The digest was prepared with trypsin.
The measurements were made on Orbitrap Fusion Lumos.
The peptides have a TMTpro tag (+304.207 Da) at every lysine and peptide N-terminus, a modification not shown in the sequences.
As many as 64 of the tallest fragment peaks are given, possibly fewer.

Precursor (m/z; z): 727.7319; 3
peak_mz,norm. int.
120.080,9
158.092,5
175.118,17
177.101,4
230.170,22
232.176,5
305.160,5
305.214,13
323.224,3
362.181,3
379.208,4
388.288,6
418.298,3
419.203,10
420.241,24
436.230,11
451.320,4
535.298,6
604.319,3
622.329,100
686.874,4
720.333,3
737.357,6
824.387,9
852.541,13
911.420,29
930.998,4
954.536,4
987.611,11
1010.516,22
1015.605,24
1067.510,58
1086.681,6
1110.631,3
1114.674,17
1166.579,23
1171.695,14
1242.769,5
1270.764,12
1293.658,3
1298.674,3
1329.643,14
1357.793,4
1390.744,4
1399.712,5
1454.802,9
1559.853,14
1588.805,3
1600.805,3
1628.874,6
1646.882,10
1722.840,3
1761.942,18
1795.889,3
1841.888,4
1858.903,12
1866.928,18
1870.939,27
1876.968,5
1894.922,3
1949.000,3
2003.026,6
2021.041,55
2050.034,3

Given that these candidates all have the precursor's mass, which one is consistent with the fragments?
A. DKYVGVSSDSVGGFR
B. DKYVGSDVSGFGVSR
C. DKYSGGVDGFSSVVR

A

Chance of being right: 99%
Peak assignments: 120.080: F immonium; 158.092: y1-NH3; 175.118: y1; 305.160: y2-NH3; 305.214: cleaved tag; 362.181: y3-NH3; 379.208: y3; 419.203: y4-NH3; 420.241: b1; 436.230: y4; 535.298: y5; 604.319: y6-H2O; 622.329: y6; 720.333: y7-NH3; 737.357: y7; 824.387: y8; 852.541: b2; 911.420: y9; 987.611: a3; 1015.605: b3; 1067.510: y11; 1086.681: a4; 1114.674: b4; 1166.579: y12; 1171.695: b5; 1242.769: a6; 1270.764: b6; 1329.643: y13; 1357.793: b7; 1559.853: b9; 1628.874: b10-H2O; 1646.882: b10; 1761.942: y14